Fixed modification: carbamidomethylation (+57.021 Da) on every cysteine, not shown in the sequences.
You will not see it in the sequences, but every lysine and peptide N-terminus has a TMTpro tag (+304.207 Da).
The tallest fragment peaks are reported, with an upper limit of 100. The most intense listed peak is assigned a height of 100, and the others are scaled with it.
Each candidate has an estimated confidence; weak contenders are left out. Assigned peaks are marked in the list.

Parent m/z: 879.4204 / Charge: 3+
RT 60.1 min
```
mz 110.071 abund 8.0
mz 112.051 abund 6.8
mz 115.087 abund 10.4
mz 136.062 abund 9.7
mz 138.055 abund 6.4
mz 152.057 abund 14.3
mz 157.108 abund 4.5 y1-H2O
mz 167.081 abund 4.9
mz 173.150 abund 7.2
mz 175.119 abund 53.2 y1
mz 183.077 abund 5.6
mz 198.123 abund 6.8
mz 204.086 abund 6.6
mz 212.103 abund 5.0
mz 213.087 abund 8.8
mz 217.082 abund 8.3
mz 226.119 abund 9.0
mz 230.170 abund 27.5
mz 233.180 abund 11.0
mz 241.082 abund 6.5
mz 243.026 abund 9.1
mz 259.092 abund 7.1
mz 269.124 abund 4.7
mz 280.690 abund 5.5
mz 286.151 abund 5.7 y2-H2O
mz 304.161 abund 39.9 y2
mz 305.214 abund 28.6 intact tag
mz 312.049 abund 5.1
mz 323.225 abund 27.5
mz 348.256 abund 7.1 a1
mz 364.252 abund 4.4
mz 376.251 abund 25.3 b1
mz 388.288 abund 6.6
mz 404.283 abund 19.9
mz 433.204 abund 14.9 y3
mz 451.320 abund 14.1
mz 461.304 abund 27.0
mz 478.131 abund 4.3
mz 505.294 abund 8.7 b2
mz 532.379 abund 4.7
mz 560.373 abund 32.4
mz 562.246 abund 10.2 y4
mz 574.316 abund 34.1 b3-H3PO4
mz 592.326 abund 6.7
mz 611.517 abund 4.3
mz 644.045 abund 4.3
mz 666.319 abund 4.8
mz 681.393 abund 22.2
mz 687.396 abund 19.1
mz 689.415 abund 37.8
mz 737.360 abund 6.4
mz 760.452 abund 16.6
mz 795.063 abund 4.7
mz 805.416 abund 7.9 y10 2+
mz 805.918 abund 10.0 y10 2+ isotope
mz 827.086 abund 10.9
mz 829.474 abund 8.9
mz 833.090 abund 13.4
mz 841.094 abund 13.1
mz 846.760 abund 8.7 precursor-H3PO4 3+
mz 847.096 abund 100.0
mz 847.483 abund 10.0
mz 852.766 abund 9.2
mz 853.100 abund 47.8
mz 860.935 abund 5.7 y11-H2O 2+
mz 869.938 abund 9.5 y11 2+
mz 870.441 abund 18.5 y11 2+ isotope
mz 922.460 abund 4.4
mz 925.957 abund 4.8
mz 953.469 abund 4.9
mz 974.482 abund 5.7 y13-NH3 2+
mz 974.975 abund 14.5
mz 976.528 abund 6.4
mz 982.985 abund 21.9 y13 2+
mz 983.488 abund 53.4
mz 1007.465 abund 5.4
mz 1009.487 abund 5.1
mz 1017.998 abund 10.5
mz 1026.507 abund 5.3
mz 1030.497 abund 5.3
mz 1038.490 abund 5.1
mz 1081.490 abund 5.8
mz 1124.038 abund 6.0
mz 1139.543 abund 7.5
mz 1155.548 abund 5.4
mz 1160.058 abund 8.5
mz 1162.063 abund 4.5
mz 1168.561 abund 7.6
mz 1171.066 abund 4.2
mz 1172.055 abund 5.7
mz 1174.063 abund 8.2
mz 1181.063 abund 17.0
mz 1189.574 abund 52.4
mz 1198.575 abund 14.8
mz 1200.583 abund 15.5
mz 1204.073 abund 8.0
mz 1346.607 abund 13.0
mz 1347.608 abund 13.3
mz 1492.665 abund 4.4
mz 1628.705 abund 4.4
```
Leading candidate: AES(+79.97)PEEVACRKEEEER (0.99)
Share of listed intensity explained: 24%
Protein: E3 ubiquitin-protein ligase HUWE1 (HUWE1, Q7Z6Z7)
Residues: 1393-1408
Taxon: Homo sapiens
Precursor neutral mass: 2635.239 Da

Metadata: The sample under study is from Homo sapiens. Experimental condition: material: cortical organoids. The protease here was trypsin. Instrument = Orbitrap Fusion Lumos; fragmentation = HCD.